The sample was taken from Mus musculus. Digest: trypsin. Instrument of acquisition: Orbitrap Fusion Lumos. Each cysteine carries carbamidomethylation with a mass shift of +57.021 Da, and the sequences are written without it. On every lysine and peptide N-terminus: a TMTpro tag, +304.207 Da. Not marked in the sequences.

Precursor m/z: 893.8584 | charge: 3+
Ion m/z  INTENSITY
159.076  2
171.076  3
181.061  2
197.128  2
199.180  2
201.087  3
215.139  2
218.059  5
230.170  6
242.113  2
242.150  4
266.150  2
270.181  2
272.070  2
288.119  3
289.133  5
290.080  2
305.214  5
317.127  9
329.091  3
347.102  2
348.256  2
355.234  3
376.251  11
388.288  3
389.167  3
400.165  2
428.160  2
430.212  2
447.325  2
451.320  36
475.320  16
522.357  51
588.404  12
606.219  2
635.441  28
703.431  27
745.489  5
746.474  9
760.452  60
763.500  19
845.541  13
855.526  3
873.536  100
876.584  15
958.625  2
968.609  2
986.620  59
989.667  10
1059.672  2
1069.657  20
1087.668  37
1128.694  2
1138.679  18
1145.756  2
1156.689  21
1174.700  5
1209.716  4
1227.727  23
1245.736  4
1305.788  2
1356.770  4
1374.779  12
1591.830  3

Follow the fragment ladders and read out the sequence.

Charge 3+ and m/z 893.8584 put the neutral mass of the precursor at 2678.553 Da.

y ladder, starting at 19.018 for water plus a proton, read from the C-terminus:
y1 451.320: +432.302 = K(+304.21)
y2 522.357: +71.037 = A
y3 635.441: +113.084 = L/I
y4 763.500: +128.059 = Q
y5 876.584: +113.084 = L/I
y6 989.667: +113.083 = L/I
y 1145.756: +156.089 = a gap (could be R, or G + V, in either order)
y 1305.788: +160.032 = C(+57.02)
Step from the final y ion to the whole peptide (MH+): 1373.77 = a gap of unknown composition

b series | from N-terminus | start H+ (1.007):
b1 376.251: +375.244 = A with the terminal +304.21
b2 475.320: +99.069 = V
b3 588.404: +113.084 = L/I
b4 703.431: +115.027 = D
b5 760.452: +57.021 = G
b6 873.536: +113.084 = L/I
b7 986.620: +113.084 = L/I
b8 1087.668: +101.048 = T
b9 1174.700: +87.032 = S
b10 1245.736: +71.036 = A
b11 1374.779: +129.043 = E
b13 1591.830: +217.051 = a gap (could be C(+57.02) + G, in either order)

Given the precursor mass, the b ion at 1591.830 and the y ion at 1145.756 break bonds that are 57.02 apart: G
Given the precursor mass, the b ion at 1591.830 and the y ion at 989.667 break bonds that are 99.07 apart: V

The spectrum matches AVLDGLLTSAECGVLLQLAK, whose calculated mass is 2678.554 Da. Caveat: nothing in these steps tells L from I.

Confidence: very high, 99%
Assigned peaks: 159.076 (SA internal) | 197.128 (LT-H2O internal) | 201.087 (AE internal) | 215.139 (LT internal) | 218.059 (CG internal) | 242.150 (LQ internal) | 270.181 (GVL internal) | 272.070 (EC-H2O internal) | 288.119 (SAE internal) | 290.080 (EC internal) | 305.214 (intact tag) | 317.127 (CGV internal) | 329.091 (ECG-H2O internal) | 347.102 (ECG internal) | 348.256 (a1+) | 355.234 (LLQ internal) | 376.251 (b1+) | 389.167 (TSAE internal) | 430.212 (CGVL internal) | 447.325 (a2+) | 451.320 (y1+) | 475.320 (b2+) | 522.357 (y2+) | 588.404 (b3+) | 635.441 (y3+) | 703.431 (b4+) | 745.489 (y4-H2O+) | 746.474 (y4-NH3+) | 760.452 (b5+) | 763.500 (y4+) | 845.541 (a6+) | 855.526 (b6-H2O+) | 873.536 (b6+) | 876.584 (y5+) | 958.625 (a7+) | 968.609 (b7-H2O+) | 986.620 (b7+) | 989.667 (y6+) | 1059.672 (a8+) | 1069.657 (b8-H2O+) | 1087.668 (b8+) | 1145.756 (y8+) | 1156.689 (b9-H2O+) | 1174.700 (b9+) | 1227.727 (b10-H2O+) | 1245.736 (b10+) | 1305.788 (y9+) | 1356.770 (b11-H2O+) | 1374.779 (b11+) | 1591.830 (b13+)